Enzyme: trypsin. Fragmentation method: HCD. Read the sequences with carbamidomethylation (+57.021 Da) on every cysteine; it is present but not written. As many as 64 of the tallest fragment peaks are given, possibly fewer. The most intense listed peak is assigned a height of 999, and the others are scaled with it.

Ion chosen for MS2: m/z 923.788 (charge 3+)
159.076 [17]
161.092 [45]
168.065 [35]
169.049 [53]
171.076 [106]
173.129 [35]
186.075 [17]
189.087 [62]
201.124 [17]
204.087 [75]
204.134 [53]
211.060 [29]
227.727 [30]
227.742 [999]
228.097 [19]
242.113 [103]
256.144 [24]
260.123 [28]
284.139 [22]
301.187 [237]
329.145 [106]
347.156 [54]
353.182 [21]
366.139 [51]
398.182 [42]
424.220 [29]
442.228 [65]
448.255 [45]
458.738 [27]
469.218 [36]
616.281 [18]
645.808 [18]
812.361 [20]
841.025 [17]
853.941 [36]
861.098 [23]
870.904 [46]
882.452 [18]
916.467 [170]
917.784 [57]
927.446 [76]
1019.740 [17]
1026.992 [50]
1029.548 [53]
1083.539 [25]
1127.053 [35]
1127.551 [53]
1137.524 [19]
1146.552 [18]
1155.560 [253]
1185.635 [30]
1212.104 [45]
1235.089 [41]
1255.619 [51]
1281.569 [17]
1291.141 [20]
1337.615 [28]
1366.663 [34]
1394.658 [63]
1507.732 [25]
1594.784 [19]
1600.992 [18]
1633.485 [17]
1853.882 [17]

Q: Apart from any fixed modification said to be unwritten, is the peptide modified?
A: No modifications to list.

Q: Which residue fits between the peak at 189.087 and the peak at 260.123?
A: Delta = 71.036; match: alanine (A) (residue mass 71.037).

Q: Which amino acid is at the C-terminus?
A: It is lysine (K).

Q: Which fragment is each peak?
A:
- 204.134: y2+
- 301.187: y3+
- 448.255: y4+
- 916.467: y8+
- 458.738: y8++
- 1029.548: y9+
- 1185.635: y11+
- 853.941: y15++
- 1026.992: y18++
- 1083.539: y19++
- 1127.053: y20++
- 1155.560: y21++
- 1212.104: y22++
- 1255.619: y23++
- 1291.141: y24++
- 861.098: y24+++
- 189.087: b2+
- 260.123: b3+
- 347.156: b4+
- 645.808: b13++
- 870.904: b17++
- 1853.882: b18+
- 927.446: b18++
- 1235.089: b23++
- 1146.552: y21-H2O++
- 171.076: b2-H2O+
- 242.113: b3-H2O+
- 329.145: b4-H2O+
- 442.228: b5-H2O+
- 812.361: b16-H2O++
- 161.092: a2+
- 917.784: precursor-H2O+++
- 159.076: int SA
- 173.129: int SI-CO
- 201.124: int SI
- 256.144: int PW-CO
- 284.139: int PW
- 398.182: int PWN
- 469.218: int PWNA
- 1127.551: y20++ 13C

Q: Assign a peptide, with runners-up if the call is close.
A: TSASIGSLCADARMYGVLPWNAFPGK (prob. 0.99)